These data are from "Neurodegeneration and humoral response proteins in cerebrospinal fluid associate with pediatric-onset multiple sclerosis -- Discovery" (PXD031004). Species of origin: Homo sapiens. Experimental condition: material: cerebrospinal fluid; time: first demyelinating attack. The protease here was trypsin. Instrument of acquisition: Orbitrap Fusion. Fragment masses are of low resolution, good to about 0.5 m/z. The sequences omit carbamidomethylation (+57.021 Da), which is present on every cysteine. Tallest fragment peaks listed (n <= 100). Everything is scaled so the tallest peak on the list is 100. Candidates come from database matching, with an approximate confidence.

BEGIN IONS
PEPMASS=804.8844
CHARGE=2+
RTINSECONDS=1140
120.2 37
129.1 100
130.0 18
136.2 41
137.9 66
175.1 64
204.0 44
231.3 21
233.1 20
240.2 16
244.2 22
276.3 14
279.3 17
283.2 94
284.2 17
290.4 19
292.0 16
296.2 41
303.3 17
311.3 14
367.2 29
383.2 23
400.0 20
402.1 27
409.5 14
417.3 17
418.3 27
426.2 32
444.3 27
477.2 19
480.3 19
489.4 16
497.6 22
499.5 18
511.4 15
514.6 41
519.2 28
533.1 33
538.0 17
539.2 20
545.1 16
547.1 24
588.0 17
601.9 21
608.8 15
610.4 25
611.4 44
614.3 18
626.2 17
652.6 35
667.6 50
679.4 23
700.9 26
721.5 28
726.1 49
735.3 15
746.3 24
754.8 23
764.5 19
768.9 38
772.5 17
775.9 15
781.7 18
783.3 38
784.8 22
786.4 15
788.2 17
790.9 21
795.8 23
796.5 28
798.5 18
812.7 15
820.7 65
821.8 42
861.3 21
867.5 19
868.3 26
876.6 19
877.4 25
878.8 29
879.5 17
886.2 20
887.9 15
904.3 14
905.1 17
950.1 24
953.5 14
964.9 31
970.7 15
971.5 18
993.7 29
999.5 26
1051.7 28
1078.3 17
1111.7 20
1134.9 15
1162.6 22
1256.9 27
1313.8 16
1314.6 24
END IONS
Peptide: TGHSDIDESGPPLQR, probability 99%
Formula: C66H105N21O26 | Calculated monoisotopic mass: 1607.7540 Da | Explained intensity: 15% | Source protein: Transmembrane protein 132D (TMEM132D, Q14C87) | Location: 252-266 | Organism: Homo sapiens
Fragment annotation: y1 = 175.1, y2 = 303.3, y5 = 610.4, y6 = 667.6, y10 = 1111.7, y12 = 1313.8, y13(2+) = 726.1, b3 = 296.2, b4 = 383.2, b6 = 611.4, b10 = 999.5, b5-H2O = 480.3